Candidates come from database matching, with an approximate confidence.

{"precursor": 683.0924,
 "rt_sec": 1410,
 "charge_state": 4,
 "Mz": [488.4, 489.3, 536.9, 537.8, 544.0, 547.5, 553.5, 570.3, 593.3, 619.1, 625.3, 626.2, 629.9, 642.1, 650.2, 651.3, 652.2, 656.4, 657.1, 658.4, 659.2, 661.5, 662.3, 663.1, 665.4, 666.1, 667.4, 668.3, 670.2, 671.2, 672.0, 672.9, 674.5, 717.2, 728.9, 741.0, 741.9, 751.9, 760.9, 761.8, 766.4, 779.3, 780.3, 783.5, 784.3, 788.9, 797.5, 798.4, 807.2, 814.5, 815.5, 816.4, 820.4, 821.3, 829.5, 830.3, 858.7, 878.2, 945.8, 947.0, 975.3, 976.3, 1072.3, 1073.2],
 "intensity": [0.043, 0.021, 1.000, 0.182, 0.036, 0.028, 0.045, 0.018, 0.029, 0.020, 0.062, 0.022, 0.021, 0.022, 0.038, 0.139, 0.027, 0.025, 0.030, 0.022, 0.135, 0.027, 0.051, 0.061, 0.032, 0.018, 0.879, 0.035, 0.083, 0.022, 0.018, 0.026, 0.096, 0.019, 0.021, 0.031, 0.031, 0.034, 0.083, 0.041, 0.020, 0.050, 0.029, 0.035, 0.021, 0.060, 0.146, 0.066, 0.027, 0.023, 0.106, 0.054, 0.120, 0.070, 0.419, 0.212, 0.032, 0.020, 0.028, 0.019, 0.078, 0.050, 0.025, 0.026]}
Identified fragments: 536.9 = y10++, 593.3 = y5, 651.3 = b15+++, 760.9 = b11++, 779.3 = y7, 780.3 = y7 isotope, 820.4 = b12-H2O++ or b20+++, 829.5 = b12++
Sequences that fit:
* (+229.16)-LM(+15.99)ENMRNDIASHPPVEGSYAPR - favoured, 75%
* (+229.16)-LMENM(+15.99)RNDIASHPPVEGSYAPR - outside chance, 25%
Protein match: Staphylococcal nuclease domain-containing protein 1 (SND1, Q7KZF4); Location: 710-731; Measured neutral mass: 2728.340 Da

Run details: Organism(s): Homo sapiens. Proteomes of 54 non-small cell lung cancer cell lines, classed by measured migration speed, were profiled to find genes whose expression differs between fast- and slow-migrating cells. Cell lines were multiplexed with TMT10plex together with a pooled reference, and each plex was fractionated before LC-MS. Recorded for this sample: material: cultured cells (cell lysate); medium: RPMI with 10% FBS. Proteolysis: trypsin. For these measurements the instrument was Orbitrap Fusion Lumos and fragmentation was done by CID. MS2 resolution: low (0.5 m/z tolerance).